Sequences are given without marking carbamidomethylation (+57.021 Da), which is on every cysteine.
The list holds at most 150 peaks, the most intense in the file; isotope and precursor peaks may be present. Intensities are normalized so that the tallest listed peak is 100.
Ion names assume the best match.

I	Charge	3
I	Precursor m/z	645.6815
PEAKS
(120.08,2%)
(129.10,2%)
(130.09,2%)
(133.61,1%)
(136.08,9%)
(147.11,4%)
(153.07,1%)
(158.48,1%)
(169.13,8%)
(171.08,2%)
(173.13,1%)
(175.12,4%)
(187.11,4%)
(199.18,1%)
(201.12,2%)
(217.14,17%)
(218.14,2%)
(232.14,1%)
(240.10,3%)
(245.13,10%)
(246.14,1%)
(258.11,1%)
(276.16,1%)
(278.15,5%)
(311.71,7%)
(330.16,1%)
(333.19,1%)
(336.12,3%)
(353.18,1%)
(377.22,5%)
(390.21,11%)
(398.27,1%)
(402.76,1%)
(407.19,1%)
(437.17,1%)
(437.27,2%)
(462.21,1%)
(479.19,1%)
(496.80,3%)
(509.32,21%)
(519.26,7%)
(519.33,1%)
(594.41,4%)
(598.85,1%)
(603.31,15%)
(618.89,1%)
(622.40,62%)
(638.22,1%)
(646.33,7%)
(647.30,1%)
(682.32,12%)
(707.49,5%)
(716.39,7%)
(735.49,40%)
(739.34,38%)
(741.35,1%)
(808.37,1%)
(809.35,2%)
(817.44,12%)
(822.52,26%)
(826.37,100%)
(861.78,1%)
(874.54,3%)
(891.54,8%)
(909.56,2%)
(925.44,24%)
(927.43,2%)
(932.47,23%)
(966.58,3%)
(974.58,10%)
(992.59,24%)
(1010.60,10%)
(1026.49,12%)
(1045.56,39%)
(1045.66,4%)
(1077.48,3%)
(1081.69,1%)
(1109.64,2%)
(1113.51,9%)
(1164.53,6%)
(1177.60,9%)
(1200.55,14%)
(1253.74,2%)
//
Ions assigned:
175.12  y1
232.14  y2
333.19  y3
390.21  y4
519.26  y5
682.32  y6
739.34  y7
826.37  y8
925.44  y9
1026.49  y10
1113.51  y11
1200.55  y12
509.32  b5
622.40  b6
311.71  b6++
735.49  b7
822.52  b8
909.56  b9
1010.60  b10
598.85  b12++
809.35  y8-NH3
402.76  b8-H2O++
891.54  b9-H2O
992.59  b10-H2O
496.80  b10-H2O++
594.41  a6
707.49  a7
173.13  int. LS-CO
187.11  int. VS
201.12  int. LS
407.19  int. VSGY
437.17  int. SGYE
136.08  Imm-Y
Possible sequences:
#1 RAPLALLSSTVSGYEGTGR, probability 0.99
PTMs: none | Chemical formula: C83H139N25O28 | Monoisotopic mass: 1934.0221 Da | Mass error: +0.3 ppm | Explained intensity: 66% | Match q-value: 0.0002 | Observed mass: 1934.023 Da | Order not shown by the fragments: R1-A5

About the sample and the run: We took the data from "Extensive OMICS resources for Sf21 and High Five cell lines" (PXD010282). The study's record names Spodoptera frugiperda and Trichoplusia ni. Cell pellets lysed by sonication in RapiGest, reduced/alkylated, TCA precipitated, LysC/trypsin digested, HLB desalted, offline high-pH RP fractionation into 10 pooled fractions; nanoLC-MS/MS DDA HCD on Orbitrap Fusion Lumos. Sample details: strain: High Five; material: cells; extract: tryptic peptides, high pH reversed-phase prefractionated; method: MaxQuant Andromeda peak list, HCD FTMS. Digestion: trypsin. Multiply charged fragments may be listed at their singly charged m/z, since the data were charge-deconvoluted.